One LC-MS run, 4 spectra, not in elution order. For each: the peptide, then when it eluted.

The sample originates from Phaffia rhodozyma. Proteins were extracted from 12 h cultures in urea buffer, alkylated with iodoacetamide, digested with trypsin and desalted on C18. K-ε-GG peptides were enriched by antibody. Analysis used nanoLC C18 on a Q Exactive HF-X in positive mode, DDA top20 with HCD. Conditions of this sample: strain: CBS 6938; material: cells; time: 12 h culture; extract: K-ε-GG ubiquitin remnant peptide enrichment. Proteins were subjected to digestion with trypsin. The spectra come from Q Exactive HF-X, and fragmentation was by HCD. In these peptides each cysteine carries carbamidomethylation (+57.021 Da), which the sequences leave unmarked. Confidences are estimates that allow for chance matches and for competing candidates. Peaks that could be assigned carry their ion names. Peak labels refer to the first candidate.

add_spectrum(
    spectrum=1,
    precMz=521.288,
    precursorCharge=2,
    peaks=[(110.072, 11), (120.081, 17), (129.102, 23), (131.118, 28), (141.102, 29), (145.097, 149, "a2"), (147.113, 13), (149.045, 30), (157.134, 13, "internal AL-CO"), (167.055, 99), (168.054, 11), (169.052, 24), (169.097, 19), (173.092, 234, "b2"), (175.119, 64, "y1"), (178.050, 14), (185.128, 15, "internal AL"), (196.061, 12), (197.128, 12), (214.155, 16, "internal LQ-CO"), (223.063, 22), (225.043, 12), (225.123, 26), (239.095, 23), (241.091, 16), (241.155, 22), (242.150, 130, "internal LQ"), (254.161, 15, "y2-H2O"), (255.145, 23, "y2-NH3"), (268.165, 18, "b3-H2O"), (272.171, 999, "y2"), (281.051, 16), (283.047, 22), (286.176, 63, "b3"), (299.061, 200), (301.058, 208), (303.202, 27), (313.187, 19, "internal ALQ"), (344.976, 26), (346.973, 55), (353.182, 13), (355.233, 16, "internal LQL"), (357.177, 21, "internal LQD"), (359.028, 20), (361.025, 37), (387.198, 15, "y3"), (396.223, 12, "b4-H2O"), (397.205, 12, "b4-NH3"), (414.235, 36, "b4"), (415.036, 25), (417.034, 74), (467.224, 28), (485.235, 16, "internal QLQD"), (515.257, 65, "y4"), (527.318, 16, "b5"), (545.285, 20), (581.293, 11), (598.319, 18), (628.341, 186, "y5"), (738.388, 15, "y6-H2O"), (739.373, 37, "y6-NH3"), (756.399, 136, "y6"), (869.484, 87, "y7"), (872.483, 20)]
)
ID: TALQLQDPR
Est. probability: 0.99
Competing matches: none
Elution time: 40.9 minutes

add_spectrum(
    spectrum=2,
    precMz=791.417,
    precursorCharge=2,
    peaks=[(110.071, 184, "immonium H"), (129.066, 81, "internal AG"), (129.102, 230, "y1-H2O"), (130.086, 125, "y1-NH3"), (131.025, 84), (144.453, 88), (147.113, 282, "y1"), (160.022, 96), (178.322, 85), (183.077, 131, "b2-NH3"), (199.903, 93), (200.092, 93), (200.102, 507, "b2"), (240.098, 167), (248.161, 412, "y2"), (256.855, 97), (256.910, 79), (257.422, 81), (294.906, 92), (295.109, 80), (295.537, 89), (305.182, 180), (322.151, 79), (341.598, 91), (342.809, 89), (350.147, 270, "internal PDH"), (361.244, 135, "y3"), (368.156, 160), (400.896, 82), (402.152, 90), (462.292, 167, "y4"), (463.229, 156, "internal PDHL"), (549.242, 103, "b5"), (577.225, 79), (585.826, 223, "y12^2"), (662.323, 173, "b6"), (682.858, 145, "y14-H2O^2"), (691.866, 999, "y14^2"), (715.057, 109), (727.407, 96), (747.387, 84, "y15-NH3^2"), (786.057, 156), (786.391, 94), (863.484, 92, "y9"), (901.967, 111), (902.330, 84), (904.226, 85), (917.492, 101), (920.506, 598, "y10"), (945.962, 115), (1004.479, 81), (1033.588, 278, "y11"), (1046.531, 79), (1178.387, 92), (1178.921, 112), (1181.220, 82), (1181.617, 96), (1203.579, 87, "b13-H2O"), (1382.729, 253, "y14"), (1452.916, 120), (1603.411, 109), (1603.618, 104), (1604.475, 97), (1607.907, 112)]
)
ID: AQPDHLGSAGSVTITK
Est. probability: 0.99
Competing matches: none
Elution time: 37.8 minutes

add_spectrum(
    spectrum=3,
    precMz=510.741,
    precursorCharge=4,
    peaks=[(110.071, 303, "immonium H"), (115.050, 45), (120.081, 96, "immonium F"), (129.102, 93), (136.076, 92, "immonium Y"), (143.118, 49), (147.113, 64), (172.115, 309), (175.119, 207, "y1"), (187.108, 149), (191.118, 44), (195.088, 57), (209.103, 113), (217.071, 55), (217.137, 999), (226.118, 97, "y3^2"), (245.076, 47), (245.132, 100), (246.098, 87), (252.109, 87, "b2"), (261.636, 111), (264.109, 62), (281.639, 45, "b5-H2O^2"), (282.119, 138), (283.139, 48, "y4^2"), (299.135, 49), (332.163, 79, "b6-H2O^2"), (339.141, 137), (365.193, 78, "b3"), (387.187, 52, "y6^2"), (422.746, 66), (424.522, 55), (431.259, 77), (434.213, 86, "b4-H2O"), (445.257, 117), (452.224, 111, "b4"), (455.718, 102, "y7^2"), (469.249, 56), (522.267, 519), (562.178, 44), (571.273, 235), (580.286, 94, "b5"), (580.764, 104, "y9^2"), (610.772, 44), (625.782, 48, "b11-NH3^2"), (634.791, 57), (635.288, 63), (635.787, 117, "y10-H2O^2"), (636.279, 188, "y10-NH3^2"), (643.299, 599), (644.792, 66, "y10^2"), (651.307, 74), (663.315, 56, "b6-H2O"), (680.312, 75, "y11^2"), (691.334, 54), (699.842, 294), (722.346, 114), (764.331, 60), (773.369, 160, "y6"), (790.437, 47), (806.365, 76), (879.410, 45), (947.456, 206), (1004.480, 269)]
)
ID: HNLSQTAQSYHHANFER
Est. probability: 0.99
Competing matches: none
Further peaks fit a co-eluting peptide: MIGSHGPQAEPYSR [z=3] - 245.132: b2; 522.267: y4; 651.307: y5; 722.346: y6; 879.410: b9; 947.456: y8; 1004.480: y9
Elution time: 30.1 minutes

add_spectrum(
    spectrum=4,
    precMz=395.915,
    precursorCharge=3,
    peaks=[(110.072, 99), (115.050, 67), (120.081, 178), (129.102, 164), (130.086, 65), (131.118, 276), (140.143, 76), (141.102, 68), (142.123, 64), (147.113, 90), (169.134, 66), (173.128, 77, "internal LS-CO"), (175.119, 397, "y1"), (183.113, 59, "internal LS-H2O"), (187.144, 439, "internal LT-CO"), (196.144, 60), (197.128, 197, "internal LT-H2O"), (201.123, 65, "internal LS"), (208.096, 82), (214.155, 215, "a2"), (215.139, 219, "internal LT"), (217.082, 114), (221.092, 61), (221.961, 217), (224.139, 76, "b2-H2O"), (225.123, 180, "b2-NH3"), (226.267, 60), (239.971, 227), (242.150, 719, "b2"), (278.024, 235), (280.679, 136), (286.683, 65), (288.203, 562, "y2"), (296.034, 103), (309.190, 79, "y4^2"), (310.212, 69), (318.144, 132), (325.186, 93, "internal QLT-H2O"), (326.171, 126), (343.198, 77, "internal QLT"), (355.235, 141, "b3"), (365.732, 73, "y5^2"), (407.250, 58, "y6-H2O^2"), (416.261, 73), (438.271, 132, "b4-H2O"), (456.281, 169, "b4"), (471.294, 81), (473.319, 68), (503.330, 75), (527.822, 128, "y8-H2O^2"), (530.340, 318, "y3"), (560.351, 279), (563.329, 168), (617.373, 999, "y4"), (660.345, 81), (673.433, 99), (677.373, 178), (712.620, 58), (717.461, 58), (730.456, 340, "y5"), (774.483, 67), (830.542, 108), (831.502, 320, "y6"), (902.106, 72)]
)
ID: IQLTLSK[GG]IR
Est. probability: 0.99
Competing matches: none
Elution time: 58.0 minutes